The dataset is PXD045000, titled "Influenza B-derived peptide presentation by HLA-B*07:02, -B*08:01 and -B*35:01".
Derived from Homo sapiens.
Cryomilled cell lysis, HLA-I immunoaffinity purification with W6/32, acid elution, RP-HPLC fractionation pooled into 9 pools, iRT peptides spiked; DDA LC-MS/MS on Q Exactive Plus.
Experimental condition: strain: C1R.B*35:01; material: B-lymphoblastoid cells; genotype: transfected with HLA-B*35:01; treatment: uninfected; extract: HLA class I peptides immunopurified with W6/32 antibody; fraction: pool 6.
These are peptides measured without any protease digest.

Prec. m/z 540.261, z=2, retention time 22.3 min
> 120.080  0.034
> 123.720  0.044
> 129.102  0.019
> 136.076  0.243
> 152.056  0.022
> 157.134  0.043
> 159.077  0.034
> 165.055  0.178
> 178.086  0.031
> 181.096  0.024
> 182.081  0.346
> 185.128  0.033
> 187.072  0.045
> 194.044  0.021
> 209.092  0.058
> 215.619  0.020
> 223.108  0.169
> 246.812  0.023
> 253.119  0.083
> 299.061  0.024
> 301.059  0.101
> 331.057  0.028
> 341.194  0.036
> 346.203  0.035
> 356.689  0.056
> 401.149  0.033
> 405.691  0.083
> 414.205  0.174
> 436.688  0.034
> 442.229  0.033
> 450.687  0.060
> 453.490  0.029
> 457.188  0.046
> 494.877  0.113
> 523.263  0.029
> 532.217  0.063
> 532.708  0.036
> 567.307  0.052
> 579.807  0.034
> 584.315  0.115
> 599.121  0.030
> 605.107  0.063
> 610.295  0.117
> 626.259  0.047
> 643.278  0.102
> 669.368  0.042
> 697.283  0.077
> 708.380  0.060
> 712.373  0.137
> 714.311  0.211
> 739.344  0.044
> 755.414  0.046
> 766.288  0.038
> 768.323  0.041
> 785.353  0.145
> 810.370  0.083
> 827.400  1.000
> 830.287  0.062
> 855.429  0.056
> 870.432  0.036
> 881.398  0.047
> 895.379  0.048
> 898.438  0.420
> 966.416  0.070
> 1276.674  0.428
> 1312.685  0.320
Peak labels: y1 +Y (182.081) | y2 +A (253.119) | y7 (895.379) | y8 +A (966.416) | b2 +IA (185.128) | b5 +RNE (584.315) | b6 +Q (712.373) | b6²⁺ (356.689) | b7 +D (827.400) | b7²⁺ (414.205) | b8 +A (898.438) | b7-NH3 (810.370) | b7-NH3²⁺ (405.691) | b8-NH3 (881.398) | a2 (157.134) | internal DA-CO (159.077) | internal DA (187.072) | imm Y (136.076)
Possible identities:
1. IARNEQDAY (prob. 99%)
PTMs: none
Molecular formula: C45H70N14O17
Monoisotopic mass: 1078.5043 Da
Explained intensity: 47%
Backbone bonds with an ion: 6 of 8
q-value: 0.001
Taxon: Homo sapiens